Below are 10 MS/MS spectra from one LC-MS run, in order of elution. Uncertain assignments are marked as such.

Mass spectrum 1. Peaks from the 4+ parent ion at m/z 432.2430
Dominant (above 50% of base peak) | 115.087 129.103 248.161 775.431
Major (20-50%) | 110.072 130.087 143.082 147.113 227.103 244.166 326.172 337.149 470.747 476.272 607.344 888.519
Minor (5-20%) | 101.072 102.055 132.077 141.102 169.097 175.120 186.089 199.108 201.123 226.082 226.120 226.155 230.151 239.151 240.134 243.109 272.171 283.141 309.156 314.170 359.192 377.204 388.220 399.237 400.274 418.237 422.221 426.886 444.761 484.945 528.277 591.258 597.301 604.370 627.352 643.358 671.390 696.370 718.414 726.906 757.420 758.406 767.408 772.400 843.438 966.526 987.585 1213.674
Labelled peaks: -
Candidate peptides: no confident match

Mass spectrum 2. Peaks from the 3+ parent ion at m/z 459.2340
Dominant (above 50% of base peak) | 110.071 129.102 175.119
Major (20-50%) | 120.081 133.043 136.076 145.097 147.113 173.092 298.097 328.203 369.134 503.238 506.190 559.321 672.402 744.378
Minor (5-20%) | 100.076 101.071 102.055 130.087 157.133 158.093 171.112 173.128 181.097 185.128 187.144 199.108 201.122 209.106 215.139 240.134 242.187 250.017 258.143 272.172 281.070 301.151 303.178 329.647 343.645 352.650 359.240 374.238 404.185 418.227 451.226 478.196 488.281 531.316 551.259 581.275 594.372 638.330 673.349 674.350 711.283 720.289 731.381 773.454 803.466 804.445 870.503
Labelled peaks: E immonium = 102.06 | H immonium = 110.07 | a1 = 133.04 | y1-NH3 = 158.09 | y1 = 175.12 | b2 = 298.10 | b6-H2O++ = 343.65 | b6++ = 352.65 | y3 = 359.24 | b3 = 369.13 | a4 = 478.20 | y4 = 488.28 | b4 = 506.19 | y5 = 559.32 | y6 = 672.40 | y7 = 773.45 | y8 = 870.50
Candidate peptides:
#1 C[Carbamidomethyl]HAHPTIAEALR [99%]
Modifications: carbamidomethylation on C1; Precursor error: -1.8 ppm; Matched intensity: 35%; Protein: Dihydrolipoyl dehydrogenase (DPMN_117738, A0A9D4GJK4); Order taken from the database: C1-H2, A10-L11

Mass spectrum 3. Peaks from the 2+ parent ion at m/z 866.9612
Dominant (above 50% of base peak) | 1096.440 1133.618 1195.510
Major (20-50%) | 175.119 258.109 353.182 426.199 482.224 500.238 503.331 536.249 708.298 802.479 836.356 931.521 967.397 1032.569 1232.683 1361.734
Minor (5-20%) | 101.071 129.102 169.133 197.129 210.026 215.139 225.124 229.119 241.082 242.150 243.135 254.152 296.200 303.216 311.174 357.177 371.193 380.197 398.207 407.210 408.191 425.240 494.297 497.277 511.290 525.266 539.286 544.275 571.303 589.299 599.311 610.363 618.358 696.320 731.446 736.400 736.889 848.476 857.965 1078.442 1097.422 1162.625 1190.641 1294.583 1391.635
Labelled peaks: Q immonium = 101.07 | y1 = 175.12 | a2 = 215.14 | b2-H2O = 225.12 | internal EV = 229.12 | internal LQ = 242.15 | b2 = 243.14 | internal QE = 258.11 | y2 = 303.22 | b3-H2O = 353.18 | internal QEV = 357.18 | b3 = 371.19 | b4-H2O = 482.22 | b4 = 500.24 | y4 = 503.33 | b5 = 599.31 | y5 = 618.36 | y6 = 731.45 | y13-H2O++ = 736.40 | y13-NH3++ = 736.89 | y7 = 802.48 | y8 = 931.52 | y9 = 1032.57 | y10 = 1133.62 | y11 = 1232.68 | y12 = 1361.73
Candidate peptides:
#1 ELQEVTTEALDTVKR picked at isotope +1 [99%]
Modifications: none; Matched intensity: 52%; Protein: PurE domain-containing protein (DPMN_107714, A0A9D4QK77); Order taken from the database: E1-L2, T12-V13

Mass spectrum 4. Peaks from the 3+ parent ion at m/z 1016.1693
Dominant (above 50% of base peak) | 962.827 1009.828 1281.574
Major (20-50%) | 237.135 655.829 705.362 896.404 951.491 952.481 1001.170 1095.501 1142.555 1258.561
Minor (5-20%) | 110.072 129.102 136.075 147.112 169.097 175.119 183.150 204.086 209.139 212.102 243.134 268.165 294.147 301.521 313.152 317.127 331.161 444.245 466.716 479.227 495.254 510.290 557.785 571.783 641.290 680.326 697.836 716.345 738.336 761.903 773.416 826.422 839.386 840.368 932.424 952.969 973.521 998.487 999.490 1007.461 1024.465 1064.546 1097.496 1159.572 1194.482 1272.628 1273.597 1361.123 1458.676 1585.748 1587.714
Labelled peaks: H immonium = 110.07 | y1-H2O = 129.10 | Y immonium = 136.08 | y1 = 147.11 | internal PA = 169.10 | a2 = 209.14 | b2 = 237.14 | internal LE = 243.13 | internal PAV = 268.17 | b8++ = 466.72 | internal PAVLE = 510.29 | b10++ = 571.78 | y11++ = 641.29 | b12++ = 655.83 | y6 = 680.33 | y12++ = 697.84 | b13++ = 705.36 | b6 = 716.35 | b14++ = 761.90 | b15++ = 826.42 | y7 = 840.37 | b8 = 932.42 | y17++ = 952.48 | parent-H2O+++ = 1009.83 | y9 = 1097.50 | b10 = 1142.56 | y11 = 1281.57
Candidate peptides:
#1 HVIDNHTDPIPAVLEIPSKEC[Carbamidomethyl]PYDASK picked at isotope +1 [99%]
Modifications: carbamidomethylation on C21; Matched intensity: 49%; Protein: V-type proton ATPase subunit F (DPMN_074274, A0A9D4BLF2); Order taken from the database: H1-V2, I3-H6, T7-D8, P9-I10, P11-A12, P17-S18, K19-E20, P22-S26

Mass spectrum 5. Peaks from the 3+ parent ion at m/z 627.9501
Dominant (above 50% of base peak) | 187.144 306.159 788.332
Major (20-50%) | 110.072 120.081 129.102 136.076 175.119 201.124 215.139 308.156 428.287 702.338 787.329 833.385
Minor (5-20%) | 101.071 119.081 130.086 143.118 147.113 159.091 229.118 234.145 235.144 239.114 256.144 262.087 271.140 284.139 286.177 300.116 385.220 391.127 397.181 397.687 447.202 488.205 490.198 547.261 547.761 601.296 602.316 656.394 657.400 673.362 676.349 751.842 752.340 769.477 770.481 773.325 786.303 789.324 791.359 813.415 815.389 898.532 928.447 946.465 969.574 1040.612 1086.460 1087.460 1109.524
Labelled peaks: H immonium = 110.07 | y1-H2O = 129.10 | y1-NH3 = 130.09 | Y immonium = 136.08 | y1 = 147.11 | W immonium = 159.09 | b2 = 262.09 | y3 = 385.22 | b3 = 391.13 | internal PWY = 447.20 | b4 = 490.20 | y5 = 601.30 | y6 = 702.34 | b6 = 773.33 | y7 = 833.39 | y8-H2O = 928.45 | y8 = 946.47 | y9 = 1109.52
Candidate peptides:
#1 SC[Propionamide]EVPWYIMTSEHTK [40%]

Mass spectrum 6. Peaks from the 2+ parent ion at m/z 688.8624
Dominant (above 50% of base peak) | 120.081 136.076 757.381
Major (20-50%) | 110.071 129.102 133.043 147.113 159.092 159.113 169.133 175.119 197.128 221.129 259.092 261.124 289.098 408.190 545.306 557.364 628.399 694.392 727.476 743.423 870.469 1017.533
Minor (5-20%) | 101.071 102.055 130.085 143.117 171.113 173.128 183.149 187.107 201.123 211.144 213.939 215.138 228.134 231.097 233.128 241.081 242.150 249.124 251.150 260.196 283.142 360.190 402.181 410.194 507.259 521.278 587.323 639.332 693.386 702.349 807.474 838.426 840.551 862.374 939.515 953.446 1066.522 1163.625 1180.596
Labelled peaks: F immonium = 120.08 | Y immonium = 136.08 | a2 = 169.13 | y1 = 175.12 | b2 = 197.13 | b3 = 360.19 | internal PYF = 408.19 | b4 = 507.26 | internal PYFL = 521.28 | y5 = 545.31 | y11++ = 639.33 | y7 = 757.38 | y8 = 870.47 | y9 = 1017.53 | y10 = 1180.60
Candidate peptides:
#1 VPYFLPDTPATR [99%]
Modifications: none; Precursor error: -2.4 ppm; Matched intensity: 38%; Order taken from the database: P6-D7, T8-T11

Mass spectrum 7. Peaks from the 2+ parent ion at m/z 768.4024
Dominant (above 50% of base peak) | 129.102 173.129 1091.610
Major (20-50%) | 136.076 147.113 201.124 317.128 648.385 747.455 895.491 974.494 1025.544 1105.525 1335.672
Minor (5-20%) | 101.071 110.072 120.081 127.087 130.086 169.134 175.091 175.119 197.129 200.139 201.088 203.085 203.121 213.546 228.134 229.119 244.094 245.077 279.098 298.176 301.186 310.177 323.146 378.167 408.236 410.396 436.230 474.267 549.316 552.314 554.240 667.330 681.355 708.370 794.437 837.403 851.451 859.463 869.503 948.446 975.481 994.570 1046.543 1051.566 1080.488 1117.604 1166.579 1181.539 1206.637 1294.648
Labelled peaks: Y immonium = 136.08 | a2 = 173.13 | y1 = 175.12 | b2 = 201.12 | internal PVT = 298.18 | y4 = 552.31 | y5 = 681.36 | y6 = 794.44 | y7 = 895.49 | y9 = 1091.61 | y10 = 1206.64 | y11 = 1335.67
Candidate peptides:
#1 TVEDPVTIEYITR [99%]
Modifications: none; Precursor error: +1.5 ppm; Matched intensity: 37%; Protein: Proteasome subunit alpha type (DPMN_070505, A0A9D3Z5F4); Order taken from the database: T1-V2, P5-V6, Y10-T12

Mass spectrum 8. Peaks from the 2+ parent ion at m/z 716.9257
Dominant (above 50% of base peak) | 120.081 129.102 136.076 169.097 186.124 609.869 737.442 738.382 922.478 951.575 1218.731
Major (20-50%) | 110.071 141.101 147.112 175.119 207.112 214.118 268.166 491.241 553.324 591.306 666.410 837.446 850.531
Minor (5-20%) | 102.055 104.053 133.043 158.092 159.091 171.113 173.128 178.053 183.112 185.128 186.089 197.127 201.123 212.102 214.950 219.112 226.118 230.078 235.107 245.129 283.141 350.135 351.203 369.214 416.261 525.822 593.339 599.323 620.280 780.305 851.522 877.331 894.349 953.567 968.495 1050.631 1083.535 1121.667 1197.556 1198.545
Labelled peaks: H immonium = 110.07 | y1-NH3 = 158.09 | y1 = 175.12 | a2 = 186.12 | b2 = 214.12 | internal VPA = 268.17 | internal PAVT = 369.21 | y4 = 416.26 | y10++ = 525.82 | y5 = 553.32 | y12++ = 609.87 | y6 = 666.41 | y7 = 737.44 | y8 = 850.53 | y9 = 951.58 | y10 = 1050.63 | y11 = 1121.67 | y12 = 1218.73
Candidate peptides:
#1 NVPAVTLAIHALGR picked at isotope +1 [99%]
Modifications: none; Matched intensity: 43%; Protein: Calponin-homology (CH) domain-containing protein (DPMN_044802, A0A9D4HZ24); Order taken from the database: N1-V2, A11-G13

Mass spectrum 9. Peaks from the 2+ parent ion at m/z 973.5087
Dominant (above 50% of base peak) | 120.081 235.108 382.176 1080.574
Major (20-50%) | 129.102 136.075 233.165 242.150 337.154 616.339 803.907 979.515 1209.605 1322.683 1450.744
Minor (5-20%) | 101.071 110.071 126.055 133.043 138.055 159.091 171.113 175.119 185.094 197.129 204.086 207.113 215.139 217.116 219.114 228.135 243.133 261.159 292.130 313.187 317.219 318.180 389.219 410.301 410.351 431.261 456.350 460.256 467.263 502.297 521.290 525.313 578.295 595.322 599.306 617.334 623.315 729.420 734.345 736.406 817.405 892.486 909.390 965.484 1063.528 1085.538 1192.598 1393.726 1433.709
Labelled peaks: F immonium = 120.08 | y1-H2O = 129.10 | Y immonium = 136.08 | internal LG = 171.11 | a2 = 207.11 | internal LE-CO = 215.14 | internal AF = 219.11 | internal LN = 228.14 | internal FL-CO = 233.17 | b2 = 235.11 | internal LGA = 242.15 | internal LE = 243.13 | internal FL = 261.16 | y3 = 317.22 | internal FLG = 318.18 | b3 = 382.18 | internal AFLG = 389.22 | y4 = 431.26 | y5 = 502.30 | a6 = 595.32 | y6-NH3 = 599.31 | y6 = 616.34 | b6 = 623.32 | y7 = 729.42 | b7 = 736.41 | y8 = 892.49 | y9 = 979.52 | y10-NH3 = 1063.53 | y10 = 1080.57 | y11-NH3 = 1192.60 | y11 = 1209.61 | y12 = 1322.68 | y13 = 1393.73 | y14-NH3 = 1433.71 | y14 = 1450.74
Candidate peptides:
#1 YAFLGALETSYLNANGLK picked at isotope +1 [99%]
Modifications: none; Matched intensity: 74%; Protein: 3-hydroxyacyl-CoA dehydrogenase (DPMN_127829, A0A9D4GZY8); Order taken from the database: Y1-A2, G16-K18

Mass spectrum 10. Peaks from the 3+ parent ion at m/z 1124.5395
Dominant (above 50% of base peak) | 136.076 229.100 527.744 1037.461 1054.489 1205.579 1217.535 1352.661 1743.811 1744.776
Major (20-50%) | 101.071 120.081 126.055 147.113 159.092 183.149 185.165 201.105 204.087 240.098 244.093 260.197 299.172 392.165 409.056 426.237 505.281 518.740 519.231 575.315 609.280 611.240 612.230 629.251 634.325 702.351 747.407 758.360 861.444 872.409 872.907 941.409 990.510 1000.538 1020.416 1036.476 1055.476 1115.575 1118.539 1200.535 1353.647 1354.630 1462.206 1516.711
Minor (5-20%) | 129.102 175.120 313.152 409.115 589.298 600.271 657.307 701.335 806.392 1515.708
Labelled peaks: a1 = 101.07 | F immonium = 120.08 | y1-H2O = 129.10 | Y immonium = 136.08 | y1 = 147.11 | b2-NH3 = 240.10 | internal QD = 244.09 | y2 = 260.20 | internal IAN = 299.17 | internal PTN = 313.15 | internal PTNL = 426.24 | y4 = 505.28 | internal PTNLY = 589.30 | b5-H2O = 611.24 | b5-NH3 = 612.23 | b5 = 629.25 | y5 = 634.33 | y6 = 747.41 | y12++ = 758.36 | y13-NH3++ = 806.39 | y7 = 861.44 | b8 = 941.41 | b9-H2O = 1036.48 | b9-NH3 = 1037.46 | b9 = 1054.49 | y9 = 1118.54 | b10-NH3 = 1200.54 | y10 = 1205.58 | b10 = 1217.54 | y11 = 1352.66 | b13 = 1515.71 | b13 isotope = 1516.71
Candidate peptides:
#1 QQEQDPTNLYIANLP[Oxidation]LYFSEQNLENMLK picked at isotope +2 [90%]
Modifications: oxidation on P15; Matched intensity: 53%; Protein: RRM domain-containing protein (DPMN_063662, A0A9D4CAY4); Order taken from the database: Q1-D5, P6-N8, I11-N13, L14-L16, E20-Q21, N25-M26

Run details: Sample source (organism): Dreissena rostriformis bugensis. Sample details: material: digestive gland. The proteins were cleaved with trypsin. Spectra were acquired on Q Exactive HF-X.